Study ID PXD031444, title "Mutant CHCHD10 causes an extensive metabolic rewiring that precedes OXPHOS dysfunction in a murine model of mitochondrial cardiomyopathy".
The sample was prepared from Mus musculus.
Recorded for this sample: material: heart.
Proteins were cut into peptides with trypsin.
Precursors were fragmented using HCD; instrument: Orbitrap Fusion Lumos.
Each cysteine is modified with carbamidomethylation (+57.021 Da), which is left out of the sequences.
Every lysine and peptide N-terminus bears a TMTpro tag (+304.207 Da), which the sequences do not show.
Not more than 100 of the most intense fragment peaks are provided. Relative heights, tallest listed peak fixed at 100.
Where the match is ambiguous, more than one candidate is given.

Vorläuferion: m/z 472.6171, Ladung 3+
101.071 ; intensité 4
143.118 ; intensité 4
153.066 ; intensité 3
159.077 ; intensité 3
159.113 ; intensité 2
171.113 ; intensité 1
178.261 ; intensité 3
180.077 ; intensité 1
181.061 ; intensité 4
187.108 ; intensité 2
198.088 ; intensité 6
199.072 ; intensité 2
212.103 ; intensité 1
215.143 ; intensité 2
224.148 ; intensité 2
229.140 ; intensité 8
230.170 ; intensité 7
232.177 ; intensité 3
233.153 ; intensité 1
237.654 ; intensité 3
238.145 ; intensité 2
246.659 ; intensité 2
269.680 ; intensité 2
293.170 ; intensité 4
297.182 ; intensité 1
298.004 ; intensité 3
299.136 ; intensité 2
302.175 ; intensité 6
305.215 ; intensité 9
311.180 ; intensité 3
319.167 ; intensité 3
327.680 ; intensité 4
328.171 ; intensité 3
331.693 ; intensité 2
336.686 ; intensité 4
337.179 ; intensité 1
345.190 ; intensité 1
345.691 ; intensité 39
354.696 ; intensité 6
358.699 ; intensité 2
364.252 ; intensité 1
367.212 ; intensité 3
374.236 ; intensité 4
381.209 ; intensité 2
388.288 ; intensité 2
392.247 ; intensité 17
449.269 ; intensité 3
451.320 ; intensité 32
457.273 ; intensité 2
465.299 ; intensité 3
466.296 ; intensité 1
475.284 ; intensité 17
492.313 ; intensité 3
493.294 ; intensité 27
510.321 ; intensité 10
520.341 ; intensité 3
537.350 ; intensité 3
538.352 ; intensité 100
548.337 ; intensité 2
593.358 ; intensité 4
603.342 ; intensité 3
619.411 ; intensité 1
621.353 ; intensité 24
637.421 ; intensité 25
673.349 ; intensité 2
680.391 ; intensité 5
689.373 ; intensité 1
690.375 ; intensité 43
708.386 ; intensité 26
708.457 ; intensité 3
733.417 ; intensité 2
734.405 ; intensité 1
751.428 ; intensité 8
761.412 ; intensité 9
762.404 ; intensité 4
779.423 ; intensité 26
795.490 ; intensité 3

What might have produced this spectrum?
STQSAVSK
Certainty: very high

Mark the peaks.
451.320 -> y1+, 538.352 -> y2+, 269.680 -> y2++, 637.421 -> y3+, 708.457 -> y4+, 795.490 -> y5+, 392.247 -> b1+, 493.294 -> b2+, 621.353 -> b3+, 708.386 -> b4+, 779.423 -> b5+, 520.341 -> y2-H2O+, 619.411 -> y3-H2O+, 475.284 -> b2-H2O+, 603.342 -> b3-H2O+, 690.375 -> b4-H2O+, 761.412 -> b5-H2O+, 364.252 -> a1+, 465.299 -> a2+, 593.358 -> a3+, 680.391 -> a4+, 751.428 -> a5+, 143.118 -> int. AV-CO, 159.077 -> int. SA, 159.113 -> int. VS-CO, 171.113 -> int. AV, 187.108 -> int. VS, 101.071 -> imm. Q, 305.215 -> whole tag